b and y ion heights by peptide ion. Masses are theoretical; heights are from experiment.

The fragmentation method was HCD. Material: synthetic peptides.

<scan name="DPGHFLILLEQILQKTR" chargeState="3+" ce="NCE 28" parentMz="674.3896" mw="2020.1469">
<mzs>175.1190 213.0870 276.1666 323.2057 379.7478 404.2616 407.1674 443.7771 447.2476 503.7896 508.2984 532.3202 554.2358 564.8404 568.3110 621.3824 632.3402 645.4042 667.3198 677.9245 688.8823 734.4665 758.4883 780.4039 808.0007 876.5302 886.5469 893.4880 905.0409 1006.5720 1015.5895 1128.6736 1135.6146 1263.6732</mzs>
<intensities>12 6 19 12 12 25 19 19 12 12 19 50 12 19 19 25 12 100 12 31 6 50 44 31 100 25 44 44 44 19 31 12 12 12</intensities>
<annotation>"y1" "b2" "y2" "y5^2" "y6^2" "y3" "b4" "y7^2" "b8^2" "b9^2" "y8^2" "y4" "b5" "y9^2" "b10^2" "y10^2" "b11^2" "y5" "b6" "y11^2" "b12^2" "y12^2" "y6" "b7" "y13^2" "y14^2" "y7" "b8" "y15^2" "b9" "y8" "y9" "b10" "b11"</annotation>
</scan>

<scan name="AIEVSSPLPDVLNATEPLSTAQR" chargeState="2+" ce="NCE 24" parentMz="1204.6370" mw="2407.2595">
<mzs>175.1190 185.1284 303.1775 314.1711 374.2146 413.2395 475.2623 500.2715 562.2944 587.3035 684.3563 772.4312 797.4404 806.4205 901.4738 911.4889 955.0049 998.5209 1002.5214 1009.5201 1048.0552 1073.5586 1108.5885 1112.5764 1187.6014 1221.6725 1300.6855 1335.7155 1399.7540 1406.7526 1507.8003 1611.8336 1636.8429 1724.9177 1821.9705 1846.9796 1909.0026 1996.0345</mzs>
<intensities>10 7 7 22 13 20 8 10 17 16 7 100 29 20 19 80 42 23 25 5 17 17 12 12 34 9 30 7 6 9 5 82 19 6 44 2 8 5</intensities>
<annotation>"y1" "b2" "y2" "b3" "y3" "b4" "y4" "b5" "y5" "b6" "b7" "y7" "b8" "y15^2" "y8" "y17^2" "y18^2" "y19^2" "y9" "b10" "y20^2" "y10" "b11" "y21^2" "y11" "b12" "y12" "b13" "y13" "b14" "b15" "y15" "b16" "y16" "y17" "b18" "y18" "y19"</annotation>
</scan>

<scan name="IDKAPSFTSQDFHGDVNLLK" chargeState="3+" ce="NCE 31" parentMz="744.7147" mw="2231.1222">
<mzs>147.1128 229.1183 260.1969 357.2133 373.2809 428.2504 448.2534 487.3239 521.7877 525.3031 586.3923 643.3304 686.8464 737.3702 758.4407 810.9045 823.8759 854.4205 873.4101 895.4996 902.9468 930.4316 938.4654 986.9736 1002.5129 1042.5680 1060.0264 1157.5950 1190.5688 1285.6536 1337.6372 1372.6855 1473.7333 1707.8336</mzs>
<intensities>19 8 17 18 6 68 6 7 6 1 10 1 5 12 25 10 1 13 3 16 100 11 31 3 4 10 2 9 2 4 1 10 4 1</intensities>
<annotation>"y1" "b2" "y2" "b3" "y3" "b4" "y8^2" "y4" "y9^2" "b5" "y5" "y11^2" "y12^2" "y13^2" "y7" "y14^2" "b15^2" "y15^2" "b16^2" "y8" "y16^2" "b17^2" "y17^2" "b18^2" "y18^2" "y9" "y19^2" "y10" "b11" "y11" "b12" "y12" "y13" "y15"</annotation>
</scan>

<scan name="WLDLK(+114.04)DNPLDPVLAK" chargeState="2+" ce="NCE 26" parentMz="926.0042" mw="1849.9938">
<mzs>147.1128 218.1499 300.1707 331.2340 415.1976 527.3552 528.2817 642.3821 662.3670 718.9090 770.4196 776.4225 817.4329 832.9645 852.5189 852.9514 885.4465 966.5618 999.4894 1081.5887 1209.6262 1323.7267 1324.6532 1436.8108 1520.7744 1551.8376 1633.8584</mzs>
<intensities>11 20 11 15 19 100 8 16 7 15 32 47 5 15 50 6 22 30 29 60 11 28 73 5 8 15 10</intensities>
<annotation>"y1" "y2" "b2" "y3" "b3" "y5" "b4" "y6" "y11^2" "y12^2" "b5" "y13^2" "b13^2" "y14^2" "y8" "b14^2" "b6" "y9" "b7" "y10" "b9" "y11" "b10" "y12" "b12" "y13" "b13"</annotation>
</scan>

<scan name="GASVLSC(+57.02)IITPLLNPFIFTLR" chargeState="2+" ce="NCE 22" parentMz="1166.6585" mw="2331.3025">
<mzs>175.1190 288.2030 315.1663 389.2507 428.2504 515.2824 536.3191 675.3130 788.3971 893.5244 901.4811 1002.5289 1007.5673 1009.5790 1102.6293 1120.6514 1212.6656 1233.7354 1325.7498 1330.7882 1431.8358 1439.7926 1544.9199 1658.0040 1796.9979 1818.0347 1905.0667</mzs>
<intensities>5 2 2 5 4 3 12 7 18 17 23 36 21 2 1 7 4 1 6 100 55 6 37 8 1 6 5</intensities>
<annotation>"y1" "y2" "b4" "y3" "b5" "b6" "y4" "b7" "b8" "y7" "b9" "b10" "y8" "y17^2" "y19^2" "y9" "b12" "y10" "b13" "y11" "y12" "b14" "y13" "y14" "b17" "y15" "y16"</annotation>
</scan>

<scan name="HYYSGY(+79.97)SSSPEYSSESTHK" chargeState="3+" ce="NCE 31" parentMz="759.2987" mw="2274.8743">
<mzs>147.1128 284.1717 301.1295 385.2194 388.1827 426.1416 464.1928 469.6577 469.7143 472.2514 551.2249 582.7620 601.2940 608.2463 626.2780 688.3260 775.3581 851.2760 863.3356 906.8516 988.3833 1025.3401 1067.4640 1112.3721 1164.5167 1251.5488 1338.4674</mzs>
<intensities>6 10 19 5 2 10 10 4 9 14 6 100 7 16 12 25 52 29 1 2 4 10 23 32 57 4 14</intensities>
<annotation>"y1" "y2" "b2" "y3" "y7^2" "b6^2" "b3" "b7^2" "y8^2" "y4" "b4" "y10^2" "y5" "b5" "y11^2" "y6" "y7" "b6" "y15^2" "y16^2" "y17^2" "b8" "y9" "b9" "y10" "y11" "b11"</annotation>
</scan>

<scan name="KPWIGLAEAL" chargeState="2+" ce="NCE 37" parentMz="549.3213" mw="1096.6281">
<mzs>132.1019 203.1390 226.1550 412.2343 525.3184 582.3398 695.4239 766.4610 895.5036 966.5407</mzs>
<intensities>100 61 17 18 19 27 61 69 69 18</intensities>
<annotation>"y1" "y2" "b2" "b3" "b4" "b5" "b6" "b7" "b8" "b9"</annotation>
</scan>

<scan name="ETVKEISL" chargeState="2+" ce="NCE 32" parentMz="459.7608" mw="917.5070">
<mzs>132.1019 219.1339 231.0975 330.1660 332.2180 458.2609 461.2606 587.3035 589.3555 688.4240 700.3876 787.4196 789.4716</mzs>
<intensities>100 98 8 5 1 32 2 18 22 17 14 8 3</intensities>
<annotation>"y1" "y2" "b2" "b3" "y3" "b4" "y4" "b5" "y5" "y6" "b6" "b7" "y7"</annotation>
</scan>

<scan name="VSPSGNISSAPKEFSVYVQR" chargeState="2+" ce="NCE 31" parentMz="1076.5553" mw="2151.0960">
<mzs>175.1190 187.1077 303.1775 402.2459 542.2569 565.3093 655.3409 664.3777 742.3730 749.3884 751.4097 891.4626 898.4781 900.4421 983.5051 1027.5208 1155.6157 1252.6685 1323.7056 1410.7375 1497.7697</mzs>
<intensities>23 3 16 13 16 29 26 3 6 6 23 6 26 23 42 100 3 100 16 16 32</intensities>
<annotation>"y1" "b2" "y2" "y3" "b6" "y4" "b7" "y5" "b8" "y13^2" "y6" "y16^2" "y7" "b10" "y18^2" "y8" "y9" "y10" "y11" "y12" "y13"</annotation>
</scan>